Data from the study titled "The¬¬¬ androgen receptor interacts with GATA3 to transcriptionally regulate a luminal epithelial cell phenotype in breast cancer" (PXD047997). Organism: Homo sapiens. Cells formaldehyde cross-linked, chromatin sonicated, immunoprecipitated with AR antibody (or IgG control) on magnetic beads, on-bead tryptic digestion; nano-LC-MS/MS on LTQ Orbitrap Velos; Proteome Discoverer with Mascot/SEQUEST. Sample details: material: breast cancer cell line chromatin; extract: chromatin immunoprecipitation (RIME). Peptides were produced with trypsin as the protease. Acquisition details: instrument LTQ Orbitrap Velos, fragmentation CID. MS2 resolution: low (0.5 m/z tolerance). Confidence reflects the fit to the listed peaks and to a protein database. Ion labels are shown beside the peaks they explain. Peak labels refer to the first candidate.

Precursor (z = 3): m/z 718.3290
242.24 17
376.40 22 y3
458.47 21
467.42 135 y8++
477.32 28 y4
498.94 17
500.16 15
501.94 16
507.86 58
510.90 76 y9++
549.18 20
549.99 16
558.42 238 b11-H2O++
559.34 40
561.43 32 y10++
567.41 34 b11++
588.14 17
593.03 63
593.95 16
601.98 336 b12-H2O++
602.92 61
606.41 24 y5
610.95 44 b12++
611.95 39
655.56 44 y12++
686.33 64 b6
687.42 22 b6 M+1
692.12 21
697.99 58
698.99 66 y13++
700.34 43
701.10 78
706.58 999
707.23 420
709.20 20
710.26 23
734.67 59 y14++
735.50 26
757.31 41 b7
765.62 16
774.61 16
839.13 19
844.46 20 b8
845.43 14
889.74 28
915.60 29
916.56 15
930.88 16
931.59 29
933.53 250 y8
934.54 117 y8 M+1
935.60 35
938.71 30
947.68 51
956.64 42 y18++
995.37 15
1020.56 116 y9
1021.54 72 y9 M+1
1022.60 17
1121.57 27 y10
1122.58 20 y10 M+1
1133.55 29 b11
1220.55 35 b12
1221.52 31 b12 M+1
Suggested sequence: LQEEGEASSTTSPTEETTQK
Assignment confidence: high
Calculated mass: 2151.9655 Da
Mass error: -0.2 ppm
Share of listed intensity explained: 45%
Backbone bonds with an ion: 10 of 19
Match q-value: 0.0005
Species: Homo sapiens
Stretches of unproven order: L1-Q2, E3-E6, S9-T10, P13-E15, T18-K20